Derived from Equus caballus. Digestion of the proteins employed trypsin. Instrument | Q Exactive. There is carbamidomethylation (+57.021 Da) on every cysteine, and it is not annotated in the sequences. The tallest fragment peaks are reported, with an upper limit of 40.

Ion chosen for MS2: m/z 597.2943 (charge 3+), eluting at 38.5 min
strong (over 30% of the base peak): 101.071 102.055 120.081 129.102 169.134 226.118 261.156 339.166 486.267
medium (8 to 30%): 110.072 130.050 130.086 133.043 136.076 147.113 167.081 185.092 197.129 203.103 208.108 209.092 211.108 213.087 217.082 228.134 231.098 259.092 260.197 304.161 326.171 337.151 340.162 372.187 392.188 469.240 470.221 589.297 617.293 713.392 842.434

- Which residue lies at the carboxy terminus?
  K, that is, lysine.

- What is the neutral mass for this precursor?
  Neutral mass = 3 × (m/z − 1.00728) = 1788.861 Da.

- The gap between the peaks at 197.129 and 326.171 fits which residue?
  Here the gap is 129.042, a match for glutamate (E) with its residue mass of 129.043.

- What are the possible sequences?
  PVESGFTTEEVQPQNK
Confidence: very strong

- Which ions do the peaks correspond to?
  101.07 -> imm(Q), 102.06 -> imm(E), 120.08 -> imm(F), 129.10 -> y1-H2O, 130.09 -> y1-NH3, 147.11 -> y1, 169.13 -> a2, 185.09 -> int(TT-H2O), 197.13 -> b2, 203.10 -> int(TT), 213.09 -> int(TE-H2O), 217.08 -> int(ES), 226.12 -> int(QP), 228.13 -> int(VQ), 231.10 -> int(TE), 259.09 -> int(EE), 261.16 -> y2, 326.17 -> b3, 340.16 -> int(PQN), 372.19 -> y3-NH3, 469.24 -> y4-NH3, 470.22 -> b5, 486.27 -> y4, 589.30 -> a6, 617.29 -> b6, 713.39 -> y6, 842.43 -> y7

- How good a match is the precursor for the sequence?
  The m/z calculates to 597.2916, so the error is +4.5 ppm.